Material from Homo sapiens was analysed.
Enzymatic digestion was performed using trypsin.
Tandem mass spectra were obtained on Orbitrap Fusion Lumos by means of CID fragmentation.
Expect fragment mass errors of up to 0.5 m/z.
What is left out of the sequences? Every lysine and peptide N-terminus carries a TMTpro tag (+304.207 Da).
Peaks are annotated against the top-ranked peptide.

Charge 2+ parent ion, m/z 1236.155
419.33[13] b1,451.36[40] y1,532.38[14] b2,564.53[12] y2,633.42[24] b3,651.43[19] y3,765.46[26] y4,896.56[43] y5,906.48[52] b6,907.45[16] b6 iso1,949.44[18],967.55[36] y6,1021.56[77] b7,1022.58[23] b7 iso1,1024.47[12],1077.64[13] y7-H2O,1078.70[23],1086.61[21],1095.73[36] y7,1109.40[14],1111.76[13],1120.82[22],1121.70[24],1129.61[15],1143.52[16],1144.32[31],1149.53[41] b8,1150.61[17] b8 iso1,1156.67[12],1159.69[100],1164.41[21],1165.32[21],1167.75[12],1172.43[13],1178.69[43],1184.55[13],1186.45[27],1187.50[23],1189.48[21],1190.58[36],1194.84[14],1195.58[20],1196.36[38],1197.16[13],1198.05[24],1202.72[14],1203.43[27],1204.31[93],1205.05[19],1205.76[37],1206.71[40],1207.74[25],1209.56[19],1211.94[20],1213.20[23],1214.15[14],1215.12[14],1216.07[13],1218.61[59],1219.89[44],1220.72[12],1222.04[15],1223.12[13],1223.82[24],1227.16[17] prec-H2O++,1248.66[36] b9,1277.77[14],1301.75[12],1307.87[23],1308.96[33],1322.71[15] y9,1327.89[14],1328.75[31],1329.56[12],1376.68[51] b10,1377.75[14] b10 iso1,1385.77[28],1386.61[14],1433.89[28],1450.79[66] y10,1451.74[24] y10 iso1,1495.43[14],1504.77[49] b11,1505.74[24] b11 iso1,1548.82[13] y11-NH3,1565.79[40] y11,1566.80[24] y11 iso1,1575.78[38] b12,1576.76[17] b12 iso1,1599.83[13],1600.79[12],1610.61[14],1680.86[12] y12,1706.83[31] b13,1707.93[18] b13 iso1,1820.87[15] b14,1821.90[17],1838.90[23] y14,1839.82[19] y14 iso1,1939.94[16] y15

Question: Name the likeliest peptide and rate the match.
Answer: NITGTDDQVQQAMNSLK
Confidence in the match: 99%

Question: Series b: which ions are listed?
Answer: b1, b2, b3, b6, b7, b8, b9, b10, b11, b12, b13 and b14.

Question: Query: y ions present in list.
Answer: y1, y2, y3, y4, y5, y6, y7, y9, y10, y11, y12, y14 and y15.